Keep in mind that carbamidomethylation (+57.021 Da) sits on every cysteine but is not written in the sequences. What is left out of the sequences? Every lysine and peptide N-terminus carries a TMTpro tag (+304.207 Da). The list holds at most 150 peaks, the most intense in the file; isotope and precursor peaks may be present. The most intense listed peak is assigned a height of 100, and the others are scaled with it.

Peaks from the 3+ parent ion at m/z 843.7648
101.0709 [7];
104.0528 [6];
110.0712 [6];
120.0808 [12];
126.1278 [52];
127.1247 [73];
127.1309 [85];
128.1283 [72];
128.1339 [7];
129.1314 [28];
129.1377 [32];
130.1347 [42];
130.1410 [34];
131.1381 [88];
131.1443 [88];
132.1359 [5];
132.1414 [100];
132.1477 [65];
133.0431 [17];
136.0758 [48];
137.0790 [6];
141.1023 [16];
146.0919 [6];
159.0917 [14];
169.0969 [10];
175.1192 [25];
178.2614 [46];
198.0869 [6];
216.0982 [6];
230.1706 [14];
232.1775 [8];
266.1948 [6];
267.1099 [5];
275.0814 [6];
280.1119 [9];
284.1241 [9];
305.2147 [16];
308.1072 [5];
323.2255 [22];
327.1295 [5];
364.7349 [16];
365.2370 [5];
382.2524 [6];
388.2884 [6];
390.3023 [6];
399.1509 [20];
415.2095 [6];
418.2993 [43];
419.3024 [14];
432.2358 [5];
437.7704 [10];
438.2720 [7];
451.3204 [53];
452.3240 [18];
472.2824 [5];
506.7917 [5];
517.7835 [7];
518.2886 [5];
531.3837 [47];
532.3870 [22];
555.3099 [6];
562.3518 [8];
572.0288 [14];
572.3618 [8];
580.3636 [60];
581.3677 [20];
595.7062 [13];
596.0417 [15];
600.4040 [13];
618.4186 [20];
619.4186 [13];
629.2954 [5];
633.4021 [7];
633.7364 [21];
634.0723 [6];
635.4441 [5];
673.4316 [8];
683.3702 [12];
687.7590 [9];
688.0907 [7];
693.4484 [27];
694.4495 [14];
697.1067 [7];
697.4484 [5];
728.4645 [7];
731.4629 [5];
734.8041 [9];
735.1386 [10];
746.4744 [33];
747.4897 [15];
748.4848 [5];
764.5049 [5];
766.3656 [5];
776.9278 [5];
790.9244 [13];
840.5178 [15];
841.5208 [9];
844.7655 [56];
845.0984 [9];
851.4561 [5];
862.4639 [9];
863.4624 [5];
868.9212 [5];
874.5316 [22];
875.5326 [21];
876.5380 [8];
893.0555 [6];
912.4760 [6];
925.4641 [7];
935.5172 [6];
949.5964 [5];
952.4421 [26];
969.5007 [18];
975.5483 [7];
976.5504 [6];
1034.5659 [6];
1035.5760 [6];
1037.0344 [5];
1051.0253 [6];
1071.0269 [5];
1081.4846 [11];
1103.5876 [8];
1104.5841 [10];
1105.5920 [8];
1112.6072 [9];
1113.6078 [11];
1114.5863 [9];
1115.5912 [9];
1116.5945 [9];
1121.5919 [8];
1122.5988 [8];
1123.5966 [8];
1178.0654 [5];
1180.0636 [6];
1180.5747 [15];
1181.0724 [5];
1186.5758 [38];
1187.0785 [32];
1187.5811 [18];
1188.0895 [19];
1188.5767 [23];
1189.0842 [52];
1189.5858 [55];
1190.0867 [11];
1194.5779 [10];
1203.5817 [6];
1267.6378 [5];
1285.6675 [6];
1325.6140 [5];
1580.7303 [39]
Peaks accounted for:
- 451.3204: y1
- 580.3636: y2
- 693.4484: y3
- 840.5178: y4
- 1114.5863: y7
- 418.2993: b1
- 531.3837: b2
- 618.4186: b3
- 746.4744: b4
- 874.5316: b5
- 1034.5659: b6
- 1121.5919: b7
- 562.3518: y2-H2O
- 600.4040: b3-H2O
- 728.4645: b4-H2O
- 1103.5876: b7-H2O
- 1267.6378: b8-NH3
- 390.3023: a1
- 275.0814: int(GGC)
- 101.0709: imm Q
- 104.0528: imm M
- 120.0808: imm F
- 133.0431: imm C(cam)
- 136.0758: imm Y
- 305.2147: cleaved tag
- 126.1278: reporter
- 127.1247: reporter
- 127.1309: reporter
- 128.1283: reporter
- 128.1339: reporter
- 129.1314: reporter
- 129.1377: reporter
- 130.1347: reporter
- 130.1410: reporter
- 131.1381: reporter
- 131.1443: reporter
- 132.1359: reporter
- 132.1414: reporter
- 132.1477: reporter
- 137.0790: imm Y isotope
- 419.3024: b1 isotope
- 452.3240: y1 isotope
- 532.3870: b2 isotope
- 581.3677: y2 isotope
- 619.4186: b3 isotope
- 694.4495: y3 isotope
- 841.5208: y4 isotope
- 875.5326: b5 isotope
- 876.5380: b5 2nd isotope
- 1035.5760: b6 isotope
- 1104.5841: b7-H2O isotope
- 1105.5920: b7-H2O 2nd isotope
- 1115.5912: y7 isotope
- 1116.5945: y7 2nd isotope
- 1122.5988: b7 isotope
- 1123.5966: b7 2nd isotope
Best match: LLSQQCSYMGGCFLEK
How sure: almost certain
Close rivals: none found
Modified residues: only the fixed ones; Monoisotopic mass: 2528.2723 Da; Share of listed intensity explained: 57%; Organism: Mus musculus; Order taken from the database: Y8-M9, G10-C12

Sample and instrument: The sample was prepared from Mus musculus. Recorded for this sample: material: heart. Digestion protease: trypsin. The fragmentation method was HCD, and the measurements were made on Orbitrap Fusion Lumos.